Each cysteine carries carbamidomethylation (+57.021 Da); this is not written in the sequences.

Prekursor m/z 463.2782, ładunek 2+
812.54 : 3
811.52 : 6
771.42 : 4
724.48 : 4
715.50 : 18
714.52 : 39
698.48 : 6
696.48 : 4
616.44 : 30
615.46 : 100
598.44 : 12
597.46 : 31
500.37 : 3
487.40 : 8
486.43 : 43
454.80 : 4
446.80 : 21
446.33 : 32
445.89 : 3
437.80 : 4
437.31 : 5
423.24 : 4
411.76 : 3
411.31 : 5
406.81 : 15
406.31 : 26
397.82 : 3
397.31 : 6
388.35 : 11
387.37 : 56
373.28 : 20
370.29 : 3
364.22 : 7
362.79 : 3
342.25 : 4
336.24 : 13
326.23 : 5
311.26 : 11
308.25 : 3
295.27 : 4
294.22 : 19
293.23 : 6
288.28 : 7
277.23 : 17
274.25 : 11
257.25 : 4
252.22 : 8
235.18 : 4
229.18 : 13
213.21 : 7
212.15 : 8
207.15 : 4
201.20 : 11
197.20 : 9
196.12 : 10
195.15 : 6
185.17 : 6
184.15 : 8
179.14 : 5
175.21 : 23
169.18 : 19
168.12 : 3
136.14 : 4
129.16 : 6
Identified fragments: 175.21 = y1; 274.25 = y2; 387.37 = y3; 486.43 = y4; 615.46 = y5; 308.25 = y5^2; 714.52 = y6; 811.52 = y7; 406.31 = y7^2; 212.15 = b2; 311.26 = b3; 257.25 = y2-NH3; 370.29 = y3-NH3; 696.48 = y6-H2O; 195.15 = b2-NH3; 293.23 = b3-H2O; 294.22 = b3-NH3; 423.24 = b4-NH3; 184.15 = a2; 388.35 = y3 iso1; 487.40 = y4 iso1; 616.44 = y5 iso1; 715.50 = y6 iso1; 812.54 = y7 iso1
Putative peptide: NPVEVLVR, confident, 99%
Elemental formula: C41H72N12O12
Monoisotopic mass: 924.5393 Da
Explained intensity: 56%
Bonds covered: 7 of 7
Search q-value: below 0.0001
Precursor neutral mass: 924.542 Da
Order not shown by the fragments: none

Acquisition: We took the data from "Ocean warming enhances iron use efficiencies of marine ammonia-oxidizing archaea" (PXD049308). Source organism: Nitrosopumilus maritimus SCM1. The sample: strain: SCM1; material: whole cells; medium: trace metal clean medium with 1 mM ammonia. Proteins were digested with trypsin. Acquired on Orbitrap Fusion. The fragment scans are low resolution (about ±0.5 m/z).